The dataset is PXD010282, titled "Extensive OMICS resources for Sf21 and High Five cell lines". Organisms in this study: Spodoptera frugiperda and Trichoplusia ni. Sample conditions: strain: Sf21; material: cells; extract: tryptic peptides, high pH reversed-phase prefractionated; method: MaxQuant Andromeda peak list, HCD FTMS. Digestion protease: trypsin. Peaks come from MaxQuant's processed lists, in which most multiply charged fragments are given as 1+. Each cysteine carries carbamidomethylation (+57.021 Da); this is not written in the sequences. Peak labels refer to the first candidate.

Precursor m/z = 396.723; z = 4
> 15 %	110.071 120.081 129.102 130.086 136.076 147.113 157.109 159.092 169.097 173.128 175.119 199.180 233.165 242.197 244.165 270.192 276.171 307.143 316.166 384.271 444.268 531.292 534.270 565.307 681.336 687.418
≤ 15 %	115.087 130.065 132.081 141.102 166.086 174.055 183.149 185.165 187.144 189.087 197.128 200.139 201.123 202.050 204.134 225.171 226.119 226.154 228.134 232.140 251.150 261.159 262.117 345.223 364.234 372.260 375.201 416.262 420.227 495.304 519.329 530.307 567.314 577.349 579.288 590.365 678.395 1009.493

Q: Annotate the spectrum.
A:
ion	m/z
y1 +K	147.113
y2 +P	244.165
y3 +K	372.260
y4 +F	519.329
y5 +A	590.365
y6 +P	687.418
b2 +RI	270.192
b4 +PQ	495.304
y1-H2O	129.102
y1-NH3	130.086
y2-H2O	226.154
b3-H2O²⁺	175.119
b5-NH3	565.307
a2	242.197
int PA-CO	141.102
int PA	169.097
int PQ	226.119
int FK	276.171
int PAF	316.166
imm F	120.081
imm W	159.092

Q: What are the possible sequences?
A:
  RIPQSEWPAFKPK | 99%

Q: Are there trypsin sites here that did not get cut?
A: 1, on the C-terminal side of R1.

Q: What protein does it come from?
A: glutathione transferase (LOC118272015, A0A9R0EM50, Spodoptera frugiperda), residues 33 to 45 (not unique: other genes encoding it, 1).

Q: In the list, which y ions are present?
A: y1, y2, y3, y4, y5 and y6.

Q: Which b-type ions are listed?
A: b2 and b4.